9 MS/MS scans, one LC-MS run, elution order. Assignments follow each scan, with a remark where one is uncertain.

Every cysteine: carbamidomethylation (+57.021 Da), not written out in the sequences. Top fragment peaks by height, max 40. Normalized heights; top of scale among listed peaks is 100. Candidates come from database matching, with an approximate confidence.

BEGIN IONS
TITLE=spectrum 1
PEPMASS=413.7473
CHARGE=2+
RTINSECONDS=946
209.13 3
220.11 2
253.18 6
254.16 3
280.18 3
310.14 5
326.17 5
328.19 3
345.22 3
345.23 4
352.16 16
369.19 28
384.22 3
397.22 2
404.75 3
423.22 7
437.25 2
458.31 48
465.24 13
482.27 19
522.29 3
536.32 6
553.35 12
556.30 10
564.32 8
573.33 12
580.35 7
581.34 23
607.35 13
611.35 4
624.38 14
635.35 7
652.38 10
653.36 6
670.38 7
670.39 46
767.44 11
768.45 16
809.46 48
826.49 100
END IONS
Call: RPDLVAR
Est. probability: 0.99
Elemental formula: C35H63N13O10
Theoretical neutral mass: 825.4821 Da
Explained intensity: 70%
Order taken from the database: none
What each peak is: {"b2": 254.16, "internal PDL": 326.17, "internal DLV": 328.19, "y3": 345.23, "b3-NH3": 352.16, "b3": 369.19, "parent-H2O++": 404.75, "y4": 458.31, "b4-NH3": 465.24, "b4": 482.27, "a5": 553.35, "y5-NH3": 556.30, "y5": 573.33, "b5": 581.34, "a6": 624.38, "b6-NH3": 635.35, "b6": 652.38, "y6-NH3": 653.36, "y6": 670.39, "parent": 826.49}

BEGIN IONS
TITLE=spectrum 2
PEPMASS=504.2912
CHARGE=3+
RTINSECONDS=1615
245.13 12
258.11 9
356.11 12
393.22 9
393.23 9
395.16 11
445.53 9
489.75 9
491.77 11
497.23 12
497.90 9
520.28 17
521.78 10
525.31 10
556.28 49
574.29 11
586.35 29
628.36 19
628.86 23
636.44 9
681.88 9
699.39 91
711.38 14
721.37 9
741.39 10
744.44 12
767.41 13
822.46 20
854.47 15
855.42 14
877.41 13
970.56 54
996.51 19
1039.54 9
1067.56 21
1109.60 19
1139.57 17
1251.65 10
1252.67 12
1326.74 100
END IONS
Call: IAAGEVVERPASAIK
Est. probability: 0.90
Elemental formula: C66H115N19O21
Theoretical neutral mass: 1509.8515 Da
Explained intensity: 45%
Order taken from the database: G4-V6, V7-R9, P10-A13, I14-K15
What each peak is: {"y6": 586.35, "y12++": 628.36, "y12++ isotope": 628.86, "y14++": 699.39, "y8-NH3": 854.47, "y9": 970.56, "b13": 1251.65, "y13": 1326.74}

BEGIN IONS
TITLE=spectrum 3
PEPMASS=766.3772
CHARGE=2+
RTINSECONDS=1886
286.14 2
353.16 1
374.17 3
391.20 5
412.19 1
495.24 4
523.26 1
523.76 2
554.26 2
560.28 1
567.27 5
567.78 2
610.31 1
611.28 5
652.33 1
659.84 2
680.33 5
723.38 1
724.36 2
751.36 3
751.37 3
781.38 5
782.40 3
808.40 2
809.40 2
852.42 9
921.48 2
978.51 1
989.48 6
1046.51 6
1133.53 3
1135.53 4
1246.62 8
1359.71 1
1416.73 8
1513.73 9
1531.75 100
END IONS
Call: DGLLSGHAGLGYSER
Est. probability: 0.99
Elemental formula: C65H102N20O23
Theoretical neutral mass: 1530.7427 Da
Explained intensity: 87%
Order taken from the database: S13-R15
What each peak is: {"b3": 286.14, "internal SGHA": 353.16, "y3-NH3": 374.17, "y3": 391.20, "y9++": 495.24, "y10++": 523.76, "y4": 554.26, "y11++": 567.27, "y5": 611.28, "b7": 680.33, "a8": 723.38, "y6": 724.36, "b8": 751.37, "y7": 781.38, "b9": 808.40, "y8": 852.42, "b10": 921.48, "b11": 978.51, "y9": 989.48, "y10": 1046.51, "y11": 1133.53, "y12": 1246.62, "y13": 1359.71, "y14": 1416.73, "parent": 1531.75}

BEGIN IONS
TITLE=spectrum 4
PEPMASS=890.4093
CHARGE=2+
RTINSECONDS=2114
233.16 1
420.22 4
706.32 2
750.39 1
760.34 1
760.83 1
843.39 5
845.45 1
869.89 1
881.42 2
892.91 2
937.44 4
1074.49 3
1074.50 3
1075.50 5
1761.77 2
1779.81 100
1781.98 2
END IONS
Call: FIGDCLHGMSLEGTSR
Est. probability: 0.90
Elemental formula: C74H118N22O25S2
Theoretical neutral mass: 1778.8080 Da
Explained intensity: 86%
Order taken from the database: F1-I2, G3-L6, G8-E12, G13-R16
What each peak is: {"a2": 233.16, "y4": 420.22, "b6": 706.32, "y14++": 760.34, "y14++ isotope": 760.83, "b7": 843.39, "y9": 937.44, "y10": 1074.50, "parent": 1779.81}

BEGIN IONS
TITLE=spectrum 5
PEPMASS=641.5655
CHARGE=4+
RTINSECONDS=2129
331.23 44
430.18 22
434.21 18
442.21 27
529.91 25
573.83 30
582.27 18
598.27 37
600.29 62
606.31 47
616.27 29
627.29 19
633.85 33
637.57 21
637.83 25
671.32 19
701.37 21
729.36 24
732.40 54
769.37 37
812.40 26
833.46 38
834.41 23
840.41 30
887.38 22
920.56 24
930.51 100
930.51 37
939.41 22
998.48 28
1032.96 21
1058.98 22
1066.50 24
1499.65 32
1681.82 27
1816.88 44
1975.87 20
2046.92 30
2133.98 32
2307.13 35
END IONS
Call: EKGGDFIHGFTYSGHPTCAAVALK
Est. probability: 0.90
Elemental formula: C115H171N31O34S
Theoretical neutral mass: 2562.2325 Da
Explained intensity: 43%
Order taken from the database: E1-K2, G3-I7, G9-Y12, S13-H15, C18-A20, A22-K24
What each peak is: {"y3": 331.23, "internal PTCA": 430.18, "b8-NH3++": 434.21, "y12++": 606.31, "b6-H2O": 616.27, "b7-H2O": 729.36, "y7": 732.40, "y22+++": 769.37, "y8": 833.46, "y16++": 840.41, "y9": 930.51, "b20-NH3++": 1058.98, "y17": 1816.88, "b20": 2133.98}

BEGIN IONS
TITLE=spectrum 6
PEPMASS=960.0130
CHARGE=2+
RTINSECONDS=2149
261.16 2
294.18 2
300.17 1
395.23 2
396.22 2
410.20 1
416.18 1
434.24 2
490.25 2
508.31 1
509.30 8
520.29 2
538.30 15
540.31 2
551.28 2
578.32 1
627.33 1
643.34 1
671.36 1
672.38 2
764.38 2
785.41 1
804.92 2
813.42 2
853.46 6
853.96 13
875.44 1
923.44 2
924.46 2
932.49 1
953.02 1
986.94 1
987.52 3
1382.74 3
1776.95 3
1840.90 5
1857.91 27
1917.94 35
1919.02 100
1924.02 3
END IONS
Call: AAAPGGLPEPHHLYITFK
Est. probability: 0.90
Elemental formula: C91H135N23O23
Theoretical neutral mass: 1918.0101 Da
Explained intensity: 52%
Order taken from the database: G5-L7, P8-E9, P10-Y14, F17-K18
What each peak is: {"y2": 294.18, "y3": 395.23, "y4": 508.31, "b7-H2O": 520.29, "b7": 538.30, "y9++": 578.32, "b9": 764.38, "y14++": 804.92, "b16++": 813.42, "y15++": 853.46, "y16": 1776.95, "parent": 1919.02}

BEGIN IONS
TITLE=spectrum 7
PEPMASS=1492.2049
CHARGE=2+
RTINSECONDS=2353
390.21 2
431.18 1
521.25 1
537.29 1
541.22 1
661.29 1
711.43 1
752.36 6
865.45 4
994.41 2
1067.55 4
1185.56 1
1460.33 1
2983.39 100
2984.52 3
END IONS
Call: TEQEATGNYSTGFTTQTVTTLGGTFSQR
Est. probability: 0.60
What each peak is: {"y3": 390.21, "b5-H2O": 541.22, "y7": 752.36, "y8": 865.45, "b9": 994.41, "y10": 1067.55, "parent": 2983.39}

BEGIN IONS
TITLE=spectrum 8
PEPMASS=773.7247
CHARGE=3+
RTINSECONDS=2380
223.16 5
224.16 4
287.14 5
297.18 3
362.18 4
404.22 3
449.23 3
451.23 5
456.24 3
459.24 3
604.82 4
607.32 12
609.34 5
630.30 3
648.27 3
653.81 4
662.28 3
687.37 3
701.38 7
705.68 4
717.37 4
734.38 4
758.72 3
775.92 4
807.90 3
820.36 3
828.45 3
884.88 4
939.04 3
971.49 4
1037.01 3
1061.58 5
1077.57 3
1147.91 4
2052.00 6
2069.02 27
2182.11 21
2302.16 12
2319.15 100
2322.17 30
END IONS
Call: HIEVQVFGDSHGNVVHLFER
Est. probability: 0.90
Elemental formula: C104H155N31O30
Theoretical neutral mass: 2318.1556 Da
Explained intensity: 60%
Order taken from the database: E3-Q5, V6-G12, N13-V15, H16-L17, F18-R20
What each peak is: {"a2": 223.16, "y2-NH3": 287.14, "b3-H2O": 362.18, "y3": 451.23, "internal EVQV": 456.24, "b5": 607.32, "b12++": 653.81, "y5": 701.38, "y18-NH3": 2052.00, "y18": 2069.02, "y19": 2182.11, "parent": 2319.15}

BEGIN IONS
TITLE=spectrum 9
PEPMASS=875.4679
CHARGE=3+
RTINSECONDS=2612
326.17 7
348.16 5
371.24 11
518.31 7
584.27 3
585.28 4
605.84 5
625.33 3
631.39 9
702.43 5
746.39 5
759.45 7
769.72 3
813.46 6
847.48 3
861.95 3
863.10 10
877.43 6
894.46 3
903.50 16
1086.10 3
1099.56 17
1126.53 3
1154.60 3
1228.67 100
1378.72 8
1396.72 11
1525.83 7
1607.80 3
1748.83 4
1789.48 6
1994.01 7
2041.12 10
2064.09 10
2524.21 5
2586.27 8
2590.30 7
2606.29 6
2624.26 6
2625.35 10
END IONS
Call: TTYAFPPHAIPTVPVEGSGALFPVR
Est. probability: 0.90
Elemental formula: C124H186N30O33
Theoretical neutral mass: 2623.3799 Da
Explained intensity: 65%
Order taken from the database: T1-F5, P6-I10, P11-V13, P14-E16, G17-S18, P23-R25
What each peak is: {"internal PVE": 326.17, "b3-H2O": 348.16, "y3": 371.24, "y4": 518.31, "b5": 584.27, "y5": 631.39, "y6": 702.43, "y7": 759.45, "y9": 903.50, "b10": 1099.56, "y12": 1228.67, "b13-H2O": 1378.72, "b13": 1396.72, "y15": 1525.83, "b20": 1994.01, "y20": 2041.12}

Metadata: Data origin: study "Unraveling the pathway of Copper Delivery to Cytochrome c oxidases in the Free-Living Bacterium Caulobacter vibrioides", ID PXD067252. Biological source: Caulobacter vibrioides NA1000. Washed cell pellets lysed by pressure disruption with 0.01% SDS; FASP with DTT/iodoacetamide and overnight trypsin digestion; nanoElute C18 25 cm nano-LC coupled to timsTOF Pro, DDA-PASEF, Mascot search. Experimental condition: strain: NA1000; material: whole cells. The peptides come from proteins digested with trypsin. Mass spectrometer used: timsTOF Pro.